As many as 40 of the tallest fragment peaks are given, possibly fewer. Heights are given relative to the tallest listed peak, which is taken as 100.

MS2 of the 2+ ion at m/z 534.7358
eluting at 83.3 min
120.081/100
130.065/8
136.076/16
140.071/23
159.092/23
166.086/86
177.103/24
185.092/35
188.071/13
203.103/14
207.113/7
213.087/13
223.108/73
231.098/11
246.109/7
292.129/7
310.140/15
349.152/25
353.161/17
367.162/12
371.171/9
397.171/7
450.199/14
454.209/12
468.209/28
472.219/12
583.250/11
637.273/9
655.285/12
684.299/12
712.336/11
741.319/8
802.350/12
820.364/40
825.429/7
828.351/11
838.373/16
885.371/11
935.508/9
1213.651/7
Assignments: y1 at 166.086, y2 at 223.108, y3 at 310.140, y4 at 367.162, y5 at 468.209, y7 at 741.319, y8 at 838.373, b2 at 231.098, y3-H2O at 292.129, y4-H2O at 349.152, y5-H2O at 450.199, y8-H2O at 820.364, b2-H2O at 213.087, b4-H2O at 397.171, b5-H2O at 583.250, b6-H2O at 684.299, b8-H2O at 828.351, b9-H2O at 885.371, a2 at 203.103, int PS at 185.092, int TGS at 246.109, int PSW-H2O at 353.161, int PSW at 371.171, int TPSW at 472.219, F immonium at 120.081, W immonium at 159.092
Assignment: ETPSWTGSGF - high
Mods: none; Molecular formula: C48H65N11O17; Calculated monoisotopic mass: 1067.4560 Da; Precursor mass error: +1.0 ppm; Intensity explained: 78%; Protein: Laminin subunit beta-2 (LAMB2, P55268); Protein positions: 590-599; Neutral mass: 1067.457 Da; Stretches of unproven order: E1-T2, S4-W5

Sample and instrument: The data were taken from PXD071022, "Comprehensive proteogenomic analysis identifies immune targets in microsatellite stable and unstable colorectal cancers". The sample material stems from Homo sapiens. Experimental condition: material: primary tumor tissue (large intestine); clinical group: colorectal adenocarcinoma; extract: HLA class I peptides (W6/32 immunoprecipitation). Enzyme: none (no digestion step). Analysis was carried out on Orbitrap Ascend.